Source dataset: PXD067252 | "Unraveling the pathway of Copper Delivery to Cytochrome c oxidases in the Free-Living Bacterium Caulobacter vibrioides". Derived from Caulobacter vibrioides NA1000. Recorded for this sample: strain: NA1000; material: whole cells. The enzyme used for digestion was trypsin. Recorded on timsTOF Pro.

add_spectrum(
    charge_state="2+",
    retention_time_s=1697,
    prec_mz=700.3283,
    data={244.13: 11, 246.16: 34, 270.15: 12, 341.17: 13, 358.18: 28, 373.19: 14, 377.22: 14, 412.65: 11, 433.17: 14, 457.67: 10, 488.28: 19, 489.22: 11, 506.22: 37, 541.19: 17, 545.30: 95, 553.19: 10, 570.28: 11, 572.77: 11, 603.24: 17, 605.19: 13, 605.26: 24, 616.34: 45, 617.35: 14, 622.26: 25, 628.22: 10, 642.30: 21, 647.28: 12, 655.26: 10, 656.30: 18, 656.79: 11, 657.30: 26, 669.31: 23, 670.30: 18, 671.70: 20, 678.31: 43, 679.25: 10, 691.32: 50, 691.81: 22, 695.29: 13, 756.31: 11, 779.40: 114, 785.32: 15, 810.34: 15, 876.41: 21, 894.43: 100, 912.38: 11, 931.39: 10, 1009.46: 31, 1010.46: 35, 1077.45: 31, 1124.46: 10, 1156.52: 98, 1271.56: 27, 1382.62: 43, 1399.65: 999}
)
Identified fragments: {"y2+": 246.16, "y4+": 488.28, "y5+": 545.30, "y6+": 616.34, "y7+": 779.40, "y8+": 894.43, "y9+": 1009.46, "y10+": 1156.52, "y11+": 1271.56, "b2+": 244.13, "b4+": 506.22, "b8+": 912.38, "y3-NH3+": 358.18, "y8-H2O+": 876.41, "b3-H2O+": 373.19, "b5-H2O+": 603.24, "parent-H2O++": 691.32, "parent-NH3++": 691.81, "parent+": 1399.65, "FDDY internal": 541.19, "y9+ isotope": 1010.46}
Rank 1: KDFDDYAGLEAR
Chance of being right: 99%
Close rivals: -
Modifications: none
Elemental formula: C61H90N16O22
Matched intensity: 76%
Backbone bonds with an ion: 9 of 11
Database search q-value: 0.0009
Protein match: Ribosome maturation factor RimP (rimP, B8GX01)
Residues: 100-111
Taxon: Caulobacter vibrioides
Stretches of unproven order: L9-E10, A11-R12